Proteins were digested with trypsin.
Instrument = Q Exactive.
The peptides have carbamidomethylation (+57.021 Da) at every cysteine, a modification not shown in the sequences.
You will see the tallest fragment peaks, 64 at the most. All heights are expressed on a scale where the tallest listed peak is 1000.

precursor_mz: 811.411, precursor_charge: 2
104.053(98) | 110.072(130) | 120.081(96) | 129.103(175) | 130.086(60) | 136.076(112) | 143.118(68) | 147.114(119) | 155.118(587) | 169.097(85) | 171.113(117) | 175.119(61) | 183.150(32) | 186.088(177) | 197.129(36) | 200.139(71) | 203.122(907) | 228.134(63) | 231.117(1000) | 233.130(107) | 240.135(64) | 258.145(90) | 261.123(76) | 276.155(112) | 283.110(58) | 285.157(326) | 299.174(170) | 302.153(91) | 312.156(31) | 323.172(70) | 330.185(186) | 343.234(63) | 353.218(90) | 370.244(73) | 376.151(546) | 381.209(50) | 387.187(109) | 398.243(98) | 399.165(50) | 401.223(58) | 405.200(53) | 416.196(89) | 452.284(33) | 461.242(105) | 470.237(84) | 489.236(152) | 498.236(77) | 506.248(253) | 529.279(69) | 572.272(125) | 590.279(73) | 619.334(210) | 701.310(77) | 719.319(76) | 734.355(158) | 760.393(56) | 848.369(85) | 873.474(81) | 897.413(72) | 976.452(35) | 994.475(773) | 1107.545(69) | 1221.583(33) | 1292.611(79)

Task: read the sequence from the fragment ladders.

For the precursor at m/z 811.411 in charge state 2+, the neutral mass is 1620.807 Da.

The y ions, taken from the C-terminus, build up from water plus a proton (19.018):
y1 147.114: +128.096 = K
y2 276.155: +129.041 = E
y3 405.200: +129.045 = E
y4 506.248: +101.048 = T
y5 619.334: +113.086 = L/I
y6 734.355: +115.021 = D
y7 897.413: +163.058 = Y
y8 994.475: +97.062 = P
y9 1107.545: +113.070 = L/I
y10 1221.583: +114.038 = N
How far from the last y ion to MH+? 400.23 = a gap that this step does not resolve

The b ions, taken from the N-terminus, build up from a proton (1.007):
b2 231.117: +230.110 = a gap that could be E + T, or M + V
b3 330.185: +99.068 = V
b4 401.223: +71.038 = A

From these steps alone: [gap 230.110]VANLPYDLTEEK. Each L may be isoleucine.

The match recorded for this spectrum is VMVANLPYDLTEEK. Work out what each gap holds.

Gap 230.110 -> VM (230.109)
Calculated mass 1620.807 Da; observed 1620.807 Da.

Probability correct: 0.99
Assigned peaks: imm M 104.053 | y1-H2O 129.103 | y1-NH3 130.086 | imm Y 136.076 | int VA-CO 143.118 | y1 147.114 | int VA 171.113 | int AN 186.088 | int NL-CO 200.139 | a2 203.122 | int NL 228.134 | b2 231.117 | int PY-CO 233.130 | y2-H2O 258.145 | int PY 261.123 | y2 276.155 | int VAN 285.157 | int ANL 299.174 | int MVA 302.153 | b3 330.185 | int PYD 376.151 | y3-H2O 387.187 | int VANL 398.243 | b4 401.223 | y3 405.200 | int MVAN 416.196 | y8-NH3++ 489.236 | b5-NH3 498.236 | y4 506.248 | int PYDLT 590.279 | y5 619.334 | y6 734.355 | y7 897.413 | y8-H2O 976.452 | y8 994.475 | y9 1107.545 | y10 1221.583